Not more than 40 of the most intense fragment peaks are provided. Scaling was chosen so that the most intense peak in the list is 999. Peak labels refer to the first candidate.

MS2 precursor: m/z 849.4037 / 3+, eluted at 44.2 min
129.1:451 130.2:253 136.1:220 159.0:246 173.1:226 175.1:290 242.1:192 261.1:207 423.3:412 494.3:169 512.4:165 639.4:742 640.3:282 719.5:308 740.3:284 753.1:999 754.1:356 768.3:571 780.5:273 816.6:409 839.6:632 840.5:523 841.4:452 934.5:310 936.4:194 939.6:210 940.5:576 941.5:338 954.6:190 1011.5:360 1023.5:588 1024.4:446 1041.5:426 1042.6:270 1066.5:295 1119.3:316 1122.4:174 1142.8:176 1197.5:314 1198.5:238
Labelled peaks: 175.1: y1 +R, 954.6: y8, 839.6: y15^2, 1142.8: b11, 936.4: y8-H2O, 1122.4: y10-H2O, 512.4: b10-H2O^2 or y9-H2O^2, 753.1: y13^2 or b14^2, 1023.5: b10-H2O or y9-H2O, 1041.5: y9 or b10, 136.1: immonium Y
Possible identities:
1. KANIRDNGDGTYTVSYLPDM(ox)SGR (probable, 90%)
2. ETAAAHQASSSPPIDAATAEPYGFR as its M+1 isotope (unlikely, 5%)
Modified residues: oxidation on M20 | Elemental formula: C106H168N32O39S | Calculated mass: 2545.1867 Da | Share of listed intensity explained: 29% | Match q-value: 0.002 | From protein: Filamin-C (Flnc, Q8VHX6) | Position in protein: 1588-1610 | Observed mass: 2545.189 Da

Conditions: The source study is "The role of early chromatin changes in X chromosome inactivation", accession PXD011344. Derived from Mus musculus. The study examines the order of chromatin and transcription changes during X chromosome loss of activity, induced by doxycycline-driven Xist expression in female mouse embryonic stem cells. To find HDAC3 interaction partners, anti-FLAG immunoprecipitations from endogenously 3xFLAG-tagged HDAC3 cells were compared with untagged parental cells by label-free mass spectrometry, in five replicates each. The sample: strain: TX1072 female embryonic stem cell line or derived clone; material: embryonic stem cell nuclear extract; extract: anti-FLAG immunoprecipitation, on-bead digest. Digested with trypsin. MS instrument: Orbitrap Fusion | fragmentation: HCD. Fragment masses are of low resolution, good to about 0.5 m/z.